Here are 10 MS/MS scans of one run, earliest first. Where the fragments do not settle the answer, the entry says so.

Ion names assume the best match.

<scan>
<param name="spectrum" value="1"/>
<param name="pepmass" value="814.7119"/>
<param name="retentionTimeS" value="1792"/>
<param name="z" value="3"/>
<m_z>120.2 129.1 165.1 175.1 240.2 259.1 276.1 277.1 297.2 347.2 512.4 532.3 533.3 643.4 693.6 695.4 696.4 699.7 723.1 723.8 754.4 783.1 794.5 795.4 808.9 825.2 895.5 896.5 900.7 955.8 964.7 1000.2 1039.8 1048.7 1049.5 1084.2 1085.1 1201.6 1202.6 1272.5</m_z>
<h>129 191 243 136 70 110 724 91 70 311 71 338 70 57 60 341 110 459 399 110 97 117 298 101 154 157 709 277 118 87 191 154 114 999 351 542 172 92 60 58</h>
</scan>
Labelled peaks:
175.1	y1 +R
900.7	y15 2+
964.7	y16 2+ +K
1000.2	y17 2+ +A
1048.7	y18 2+ +P
699.7	y18 3+
1084.2	y19 2+ +A
723.1	y19 3+
276.1	b2 +FQ
347.2	b3 +A
643.4	b6 +PAK
754.4	b7 +E(-18.01)
259.1	b2-NH3
955.8	y16-H2O 2+ or y16-NH3 2+
1039.8	y8 or y18-H2O 2+
808.9	prec-H2O 3+
120.2	immonium F
Proposed peptides:
1) FQAPAKE(-18.01)SCVECQKTVYPM(+15.99)ER | 10%
2) FQAPAKESCVECQKTVYPM(+15.99)E(-18.01)R | 10%
3) FQAPAKESCVE(-18.01)CQKTVYPM(+15.99)ER | 5%
4) FQAPAKES(-18.01)CVECQKTVYPM(+15.99)ER | 5%
The doubt is over which residue is modified.
Precursor neutral mass: 2441.114 Da

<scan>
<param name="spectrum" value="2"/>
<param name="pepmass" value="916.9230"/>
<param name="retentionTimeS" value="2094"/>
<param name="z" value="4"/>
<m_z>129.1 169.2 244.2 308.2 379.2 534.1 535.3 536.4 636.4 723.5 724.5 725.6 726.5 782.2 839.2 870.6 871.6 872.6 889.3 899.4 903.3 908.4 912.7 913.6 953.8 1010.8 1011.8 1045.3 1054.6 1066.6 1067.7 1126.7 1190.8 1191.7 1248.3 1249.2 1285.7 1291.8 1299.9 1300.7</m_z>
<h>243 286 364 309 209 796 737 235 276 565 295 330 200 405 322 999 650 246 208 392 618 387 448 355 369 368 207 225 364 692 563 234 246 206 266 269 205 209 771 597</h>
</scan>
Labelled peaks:
244.2	y2 +PK
535.3	y5 +PGH
636.4	y6 +T
723.5	y7 +S
870.6	y8 +F
1066.6	y10 +PV
534.1	y10 2+
308.2	b3 +LGH
379.2	b4 +A
953.8	b18 2+
1054.6	b21 2+ +GGS
1126.7	b23 2+ +SG
1190.8	b24 2+ +E
1248.3	b25 2+ +D
1299.9	b26 2+ +C
899.4	b27 3+ +P
129.1	y1-H2O
1010.8	b30 3+ or b20 2+
912.7	prec-H2O 4+
536.4	y5 isotope
724.5	y7 isotope
871.6	y8 isotope
1067.7	y10 isotope
Proposed peptides:
1) LGHASTN(+0.98)QSDTSHLLNQTGGSSGEDCPVFSTPGHPK | 20%
2) LGHASTNQ(+0.98)SDTSHLLNQTGGSSGEDCPVFSTPGHPK | 20%
3) LGHASTNQSDTSHLLN(+0.98)QTGGSSGEDCPVFSTPGHPK | 20%
4) LGHASTNQSDTSHLLNQ(+0.98)TGGSSGEDCPVFSTPGHPK | 15%
The doubt is over which residue is modified.
Precursor neutral mass: 3663.663 Da

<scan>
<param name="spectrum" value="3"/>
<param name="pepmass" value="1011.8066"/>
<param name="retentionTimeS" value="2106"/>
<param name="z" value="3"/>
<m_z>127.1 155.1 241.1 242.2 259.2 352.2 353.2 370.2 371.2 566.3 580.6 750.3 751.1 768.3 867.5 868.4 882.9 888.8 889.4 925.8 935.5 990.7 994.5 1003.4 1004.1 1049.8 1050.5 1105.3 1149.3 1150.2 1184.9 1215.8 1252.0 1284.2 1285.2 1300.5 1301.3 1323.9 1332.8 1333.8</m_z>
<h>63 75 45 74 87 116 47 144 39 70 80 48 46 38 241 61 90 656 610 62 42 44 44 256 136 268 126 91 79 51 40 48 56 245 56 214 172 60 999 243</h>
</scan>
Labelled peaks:
1049.8	y19 2+
1149.3	y21 2+ +AQ
1184.9	y22 2+ +A
1284.2	y24 2+ +PT
1332.8	y25 2+ +P
888.8	y25 3+
155.1	b2 +GP
242.2	b3 +S
370.2	b4 +Q
935.5	b10
867.5	y8-NH3
1105.3	y20-H2O 2+
1323.9	y25-H2O 2+
352.2	b4-H2O
127.1	a2
371.2	b4 isotope
868.4	y8-NH3 isotope
Proposed peptides:
1) GPSQPPTAAQPSGPVN(+0.98)M(+15.99)EETRPEGGYFSK | 20%
2) GPSQPPTAAQPSGPVNM(+15.99)EETRPEGGYFSK selected as M+1 | 10%
Precursor neutral mass: 3032.398 Da

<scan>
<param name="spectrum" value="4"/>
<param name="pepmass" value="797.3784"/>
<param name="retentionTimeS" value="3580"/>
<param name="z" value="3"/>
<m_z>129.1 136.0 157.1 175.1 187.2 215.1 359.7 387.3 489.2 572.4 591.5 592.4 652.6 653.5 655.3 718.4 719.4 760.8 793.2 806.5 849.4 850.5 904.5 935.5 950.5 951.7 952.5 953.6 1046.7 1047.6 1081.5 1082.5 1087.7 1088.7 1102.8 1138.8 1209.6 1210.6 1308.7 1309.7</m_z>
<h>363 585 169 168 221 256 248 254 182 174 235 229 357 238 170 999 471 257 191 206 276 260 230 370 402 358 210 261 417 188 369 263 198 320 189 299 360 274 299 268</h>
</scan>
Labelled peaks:
387.3	y3 +HCK
718.4	y6 +PYA
359.7	y6 2+
849.4	y7 +M
950.5	y8 +T
1081.5	y9 +M
1138.8	y19 2+
215.1	b2 +LT
1046.7	b9
1209.6	b10 +Y
1308.7	b11 +V
655.3	b11 2+
129.1	y1-H2O
572.4	b5-NH3
187.2	a2
136.0	immonium Y
719.4	y6 isotope
1047.6	b9 isotope
1082.5	y9 isotope
1210.6	b10 isotope
1309.7	b11 isotope
Proposed peptides:
1) LTFLNRGEDYVMTMPYAHCK selected as M+1 | 90%
Modifications: none | Chemical formula: C106H161N27O30S3 | Calculated monoisotopic mass: 2388.1065 Da | Matched intensity: 61% | Bonds covered: 9 of 19 | Protein match: Oxysterol-binding protein-related protein 8 (Osbpl8, B9EJ86) | Precursor neutral mass: 2389.113 Da (M+1 peak)

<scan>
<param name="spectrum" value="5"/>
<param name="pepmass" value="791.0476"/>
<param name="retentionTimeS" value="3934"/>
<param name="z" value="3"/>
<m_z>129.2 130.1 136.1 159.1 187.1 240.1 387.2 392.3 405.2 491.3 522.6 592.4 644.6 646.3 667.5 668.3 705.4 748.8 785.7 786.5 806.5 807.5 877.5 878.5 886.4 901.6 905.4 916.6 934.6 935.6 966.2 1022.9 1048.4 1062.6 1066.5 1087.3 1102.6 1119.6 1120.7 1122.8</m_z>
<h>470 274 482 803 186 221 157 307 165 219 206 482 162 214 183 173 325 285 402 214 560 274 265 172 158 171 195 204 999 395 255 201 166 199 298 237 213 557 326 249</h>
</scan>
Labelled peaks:
1062.6	y8
1119.6	y9 +G
705.4	y18 3+
405.2	b4
916.6	y7-NH3
1102.6	y9-NH3
240.1	b3-H2O
387.2	b4-H2O
1120.7	y9 isotope
Proposed peptides:
1) EAGFLCDCTVVIGEFQFKAHR selected as M+1 | 85%
Modifications: none | Chemical formula: C106H160N28O30S2 | Calculated monoisotopic mass: 2369.1297 Da | Matched intensity: 20% | Bonds covered: 4 of 20 | Precursor neutral mass: 2370.121 Da (M+1 peak)

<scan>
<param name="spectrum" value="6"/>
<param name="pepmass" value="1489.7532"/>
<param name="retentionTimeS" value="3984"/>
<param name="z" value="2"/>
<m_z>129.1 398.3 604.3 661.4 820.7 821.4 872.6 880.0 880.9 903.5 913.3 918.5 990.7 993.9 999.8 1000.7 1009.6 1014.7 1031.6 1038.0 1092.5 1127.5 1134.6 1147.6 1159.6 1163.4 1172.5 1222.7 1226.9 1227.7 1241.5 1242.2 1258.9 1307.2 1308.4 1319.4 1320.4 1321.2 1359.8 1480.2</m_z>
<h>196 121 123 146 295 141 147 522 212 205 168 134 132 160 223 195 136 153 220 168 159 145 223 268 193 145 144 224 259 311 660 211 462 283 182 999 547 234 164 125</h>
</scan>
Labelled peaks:
918.5	y7
1031.6	y8 +L
1038.0	y17 2+
1222.7	y21 2+
604.3	b6
903.5	b9 +GLE
990.7	b10 +S
1359.8	b13 +QLQ
129.1	y1-H2O
1014.7	y8-NH3
661.4	y5 or b7
Proposed peptides:
1) FAKDAAGLESQLQDTQELLQEETRQK selected as M+2 | 90%
Modifications: none | Chemical formula: C126H206N36O47 | Calculated monoisotopic mass: 2975.4836 Da | Matched intensity: 19% | Bonds covered: 7 of 25 | Protein match: Myosin-10 (Myh10, Q61879) | Precursor neutral mass: 2977.492 Da (M+2 peak)

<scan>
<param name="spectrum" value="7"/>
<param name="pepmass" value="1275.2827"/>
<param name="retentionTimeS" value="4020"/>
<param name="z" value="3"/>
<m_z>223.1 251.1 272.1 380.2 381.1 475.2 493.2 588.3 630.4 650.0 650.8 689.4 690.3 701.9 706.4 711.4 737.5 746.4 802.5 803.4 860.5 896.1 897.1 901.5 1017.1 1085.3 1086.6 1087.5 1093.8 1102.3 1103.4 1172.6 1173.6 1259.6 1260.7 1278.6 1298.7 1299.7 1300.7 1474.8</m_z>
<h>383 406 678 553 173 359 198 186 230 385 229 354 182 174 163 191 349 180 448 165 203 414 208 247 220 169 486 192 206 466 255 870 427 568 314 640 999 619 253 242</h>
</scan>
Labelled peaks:
272.1	y2 +PR
746.4	y7
860.5	y8 +N
1172.6	y11 +PSQ
1259.6	y12 +S
630.4	y12 2+
1474.8	y14 +SQ
1102.3	y22 2+
701.9	b11 2+
737.5	b12 2+ +A
1173.6	y11 isotope
1260.7	y12 isotope
Proposed peptides:
1) LLYEIQNRDEQAFPALSSSSVSQSPSQNSNACVPR selected as M+1 | 85%
Modifications: none | Chemical formula: C161H256N48O58S | Calculated monoisotopic mass: 3821.8279 Da | Matched intensity: 34% | Bonds covered: 9 of 34 | Protein match: OTU domain-containing protein 4 (Otud4, B2RRE7) | Precursor neutral mass: 3822.826 Da (M+1 peak)

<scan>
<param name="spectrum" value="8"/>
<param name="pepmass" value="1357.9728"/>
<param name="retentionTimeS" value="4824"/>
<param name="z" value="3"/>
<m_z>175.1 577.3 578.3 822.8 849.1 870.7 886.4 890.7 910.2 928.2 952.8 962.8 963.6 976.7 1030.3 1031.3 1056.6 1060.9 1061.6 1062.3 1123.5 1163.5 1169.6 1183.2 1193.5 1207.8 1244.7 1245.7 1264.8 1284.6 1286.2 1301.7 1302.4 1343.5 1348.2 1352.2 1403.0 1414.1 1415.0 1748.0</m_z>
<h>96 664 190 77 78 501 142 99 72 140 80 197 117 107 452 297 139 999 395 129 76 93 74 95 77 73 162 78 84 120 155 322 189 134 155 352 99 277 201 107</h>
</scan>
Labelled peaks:
175.1	y1 +R
577.3	y5
870.7	y16 2+
928.2	y17 2+ +D
1207.8	y22 2+
849.1	y23 3+ +E
1286.2	y34 3+
1244.7	b21 2+
1748.0	b31 2+
1163.5	y21-H2O 2+
1343.5	a12
578.3	y5 isotope
Proposed peptides:
1) SQSTFQLYSEAEREASWSEDRPGTPESPLLDAPFSR selected as M+1 | 60%
Precursor neutral mass: 4070.897 Da (M+1 peak)

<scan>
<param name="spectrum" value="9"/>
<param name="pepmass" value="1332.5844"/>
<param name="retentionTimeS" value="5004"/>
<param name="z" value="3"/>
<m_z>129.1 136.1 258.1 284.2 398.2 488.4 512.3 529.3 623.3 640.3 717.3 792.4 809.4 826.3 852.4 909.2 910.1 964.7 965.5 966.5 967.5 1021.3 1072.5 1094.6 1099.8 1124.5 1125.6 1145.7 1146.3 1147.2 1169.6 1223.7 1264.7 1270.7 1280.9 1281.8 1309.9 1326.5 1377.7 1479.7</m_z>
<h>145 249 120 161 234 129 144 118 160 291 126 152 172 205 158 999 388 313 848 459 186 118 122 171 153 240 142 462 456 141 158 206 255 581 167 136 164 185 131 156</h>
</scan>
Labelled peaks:
488.4	y5
965.5	y9
1094.6	y10 +E
964.7	y17 2+
1223.7	y21 2+
1280.9	y22 2+ +N(+0.98)
1479.7	y25 2+ +PNW
1270.7	y32 3+
284.2	b3 +DAP
826.3	b7
809.4	b7-NH3
1021.3	b9-NH3
966.5	y9 isotope
Proposed peptides:
1) DAPWNNQPDPNWN(+0.98)NQFEGPWNNQHEPPPWGGAQR | 25%
2) DAPWNNQPDPN(+0.98)WNNQFEGPWNNQHEPPPWGGAQR | 15%
3) DAPWNNQPDPNWNNQFEGPWNN(+0.98)QHEPPPWGGAQR | 10%
4) DAPWNNQPDPNWNN(+0.98)QFEGPWNNQHEPPPWGGAQR | 10%
The doubt is over which residue is modified.
Precursor neutral mass: 3994.731 Da

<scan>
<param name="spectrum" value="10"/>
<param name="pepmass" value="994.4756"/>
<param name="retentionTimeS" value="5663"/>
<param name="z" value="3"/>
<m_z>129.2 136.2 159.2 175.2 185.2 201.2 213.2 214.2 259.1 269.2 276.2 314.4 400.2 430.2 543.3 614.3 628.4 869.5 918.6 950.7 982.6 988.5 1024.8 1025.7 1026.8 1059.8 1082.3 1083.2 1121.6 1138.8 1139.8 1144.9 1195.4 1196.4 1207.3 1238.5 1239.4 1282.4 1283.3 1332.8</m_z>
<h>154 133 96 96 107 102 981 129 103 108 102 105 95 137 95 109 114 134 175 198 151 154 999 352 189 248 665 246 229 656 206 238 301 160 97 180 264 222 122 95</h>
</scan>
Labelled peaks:
276.2	y2 +EK
918.6	y16 2+
1024.8	y18 2+ +PD
1082.3	y19 2+ +D
1138.8	y20 2+ +I
1195.4	y21 2+ +L
1238.5	y22 2+ +S
1282.4	y23 2+ +S
1332.8	y24 2+ +T
159.2	b4 2+
1239.4	b24 2+
129.2	y1-H2O
259.1	y2-NH3
400.2	b5-H2O
988.5	prec-H2O 3+
Proposed peptides:
1) GSGDTSSLIDPDTSLSELRESLSEVEEK selected as M+1 | 40%
Precursor neutral mass: 2980.405 Da (M+1 peak)

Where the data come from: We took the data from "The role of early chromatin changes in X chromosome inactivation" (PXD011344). Species sampled: Mus musculus. Sample details: strain: TX1072 female embryonic stem cell line or derived clone; material: embryonic stem cell nuclear extract; extract: anti-FLAG immunoprecipitation, on-bead digest. Proteolytic enzyme: trypsin. Instrument: Orbitrap Fusion, HCD. MS2 resolution: low (0.5 m/z tolerance).